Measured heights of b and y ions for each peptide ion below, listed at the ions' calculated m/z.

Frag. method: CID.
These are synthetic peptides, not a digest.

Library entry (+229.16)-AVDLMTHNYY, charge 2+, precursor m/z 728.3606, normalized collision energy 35
| 637.824 | 10000 | b9++;
| 556.292 | 5400 | b8++;
| 697.294 | 3601 | y5;
| 499.271 | 1500 | b7++;
| 860.475 | 1500 | b6;
| 515.303 | 1300 | b3;
| 759.427 | 1000 | b5;
| 628.387 | 800 | b4;
| 997.534 | 600 | b7;
| 596.246 | 500 | y4;
| 941.419 | 500 | y7;
| 301.207 | 300 | b1

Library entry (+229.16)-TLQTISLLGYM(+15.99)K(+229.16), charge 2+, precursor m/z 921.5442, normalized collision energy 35
| 1099.692 | 10000 | b8;
| 743.396 | 8501 | y4;
| 786.492 | 8101 | b5;
| 1056.596 | 7300 | y7;
| 444.302 | 5298 | b2;
| 856.480 | 4800 | y5;
| 673.408 | 4700 | b4;
| 986.608 | 4700 | b7;
| 572.361 | 4500 | b3;
| 873.524 | 4099 | b6;
| 969.564 | 3101 | y6;
| 376.276 | 2900 | y1;
| 1270.728 | 2800 | y9;
| 1156.714 | 2700 | b9;
| 1169.680 | 2700 | y8;
| 1398.786 | 2300 | y10;
| 1319.777 | 2000 | b10;
| 331.218 | 1600 | b1;
| 686.374 | 1500 | y3;
| 1466.813 | 1500 | b11;
| 1511.870 | 1300 | y11;
| 699.897 | 1100 | y10++;
| 523.311 | 1000 | y2;
| 485.286 | 100 | y6++

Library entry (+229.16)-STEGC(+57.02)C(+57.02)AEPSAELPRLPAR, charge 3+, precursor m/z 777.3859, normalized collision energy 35
| 604.314 | 10000 | b4;
| 1078.519 | 4285 | b18++;
| 1124.455 | 3877 | b8;
| 892.433 | 2654 | y16++;
| 411.769 | 2449 | y7++;
| 995.412 | 1224 | b7;
| 547.292 | 1021 | b3;
| 937.932 | 1021 | b15++;
| 1007.478 | 1021 | y18++;
| 764.345 | 816 | b5;
| 956.954 | 816 | y17++;
| 1508.620 | 816 | b12;
| 703.891 | 612 | y13++;
| 709.447 | 612 | y6;
| 822.531 | 612 | y7;
| 924.375 | 612 | b6;
| 994.474 | 612 | b16++;
| 1043.001 | 612 | b17++;
| 1206.695 | 612 | y11;
| 343.209 | 408 | y3;
| 418.250 | 408 | b2;
| 456.293 | 408 | y4;
| 668.373 | 408 | y12++;
| 863.922 | 408 | y15++;
| 951.573 | 408 | y8;
| 355.227 | 204 | y6++;
| 1109.643 | 204 | y10;
| 1308.540 | 204 | b10

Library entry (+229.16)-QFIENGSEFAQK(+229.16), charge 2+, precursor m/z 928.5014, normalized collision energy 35
| 747.424 | 10000 | b4;
| 505.297 | 9795 | b2;
| 1238.621 | 9072 | y9;
| 1109.579 | 8867 | y8;
| 618.381 | 8042 | b3;
| 1498.774 | 7524 | y11;
| 722.440 | 7422 | y4;
| 1352.668 | 7217 | b10;
| 358.229 | 7012 | b1;
| 995.536 | 6494 | y7;
| 861.467 | 5566 | b5;
| 376.276 | 5054 | y1;
| 1351.706 | 4741 | y10;
| 1134.563 | 4639 | b8;
| 575.371 | 4536 | y3;
| 504.334 | 4331 | y2;
| 851.482 | 3506 | y5;
| 1480.727 | 3401 | b11;
| 1281.631 | 3298 | b9;
| 619.814 | 2371 | y9++;
| 1005.520 | 1855 | b7;
| 938.514 | 1649 | y6;
| 918.488 | 619 | b6;
| 749.891 | 309 | y11++

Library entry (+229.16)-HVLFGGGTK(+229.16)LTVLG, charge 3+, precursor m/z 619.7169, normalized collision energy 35
| 835.014 | 10000 | b12++;
| 678.414 | 4284 | b9++;
| 734.956 | 4284 | b10++;
| 785.479 | 2857 | b11++;
| 502.324 | 714 | y5;
| 509.329 | 714 | y8++;
| 566.350 | 714 | y10++;
| 579.382 | 714 | b3

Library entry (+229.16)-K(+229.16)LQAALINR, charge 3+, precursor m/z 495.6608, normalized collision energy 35
| 542.368 | 10000 | b6++;
| 655.932 | 9702 | b8++;
| 657.404 | 7300 | y6;
| 598.910 | 6401 | b7++;
| 414.789 | 5298 | b3++;
| 485.826 | 5298 | b5++;
| 450.308 | 3601 | b4++;
| 294.218 | 2500 | b1++;
| 350.760 | 2500 | b2++;
| 586.367 | 2100 | y5;
| 175.119 | 1600 | y1;
| 785.463 | 1300 | y7;
| 898.547 | 1300 | y8;
| 587.428 | 1200 | b1;
| 515.330 | 1100 | y4;
| 899.608 | 800 | b4;
| 402.246 | 700 | y3;
| 289.162 | 300 | y2;
| 700.512 | 300 | b2;
| 393.235 | 200 | y7++;
| 449.777 | 200 | y8++;
| 970.645 | 200 | b5;
| 1083.729 | 200 | b6;
| 293.687 | 100 | y5++;
| 828.571 | 100 | b3

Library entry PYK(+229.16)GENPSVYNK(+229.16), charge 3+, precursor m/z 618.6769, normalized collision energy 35
| 601.324 | 10000 | b9++;
| 653.382 | 8770 | y3;
| 468.771 | 5264 | y6++;
| 490.319 | 3860 | y2;
| 459.748 | 2632 | b6++;
| 551.790 | 2456 | b8++;
| 804.445 | 2456 | b5;
| 682.856 | 2280 | b10++;
| 918.488 | 2280 | b6;
| 376.276 | 2106 | y1;
| 936.535 | 2106 | y6;
| 752.450 | 1930 | y4;
| 402.726 | 1754 | b5++;
| 525.793 | 1053 | y7++;
| 675.403 | 1053 | b4;
| 739.878 | 1053 | b11++;
| 797.454 | 877 | y10++;
| 839.482 | 877 | y5;
| 508.274 | 702 | b7++;
| 309.694 | 526 | b3++;
| 590.314 | 526 | y8++;
| 338.205 | 351 | b4++;
| 1050.578 | 351 | y7;
| 261.123 | 175 | b2;
| 327.195 | 175 | y3++;
| 420.245 | 175 | y5++

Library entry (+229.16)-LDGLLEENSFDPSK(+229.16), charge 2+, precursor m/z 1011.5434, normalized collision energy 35
| 1462.726 | 10000 | b11;
| 560.361 | 8301 | y3;
| 376.276 | 900 | y1;
| 870.513 | 800 | b6;
| 999.556 | 700 | b7;
| 1281.616 | 600 | y9;
| 741.471 | 500 | b5;
| 909.488 | 500 | y6;
| 1152.573 | 400 | y8;
| 343.254 | 300 | b1;
| 675.387 | 300 | y4;
| 1023.531 | 300 | y7;
| 1113.599 | 300 | b8;
| 1200.631 | 300 | b9;
| 1347.699 | 300 | b10;
| 1646.811 | 300 | b13;
| 463.308 | 200 | y2;
| 628.387 | 200 | b4;
| 1679.833 | 200 | y13;
| 782.906 | 100 | y12++;
| 822.456 | 100 | y5;
| 1559.779 | 100 | b12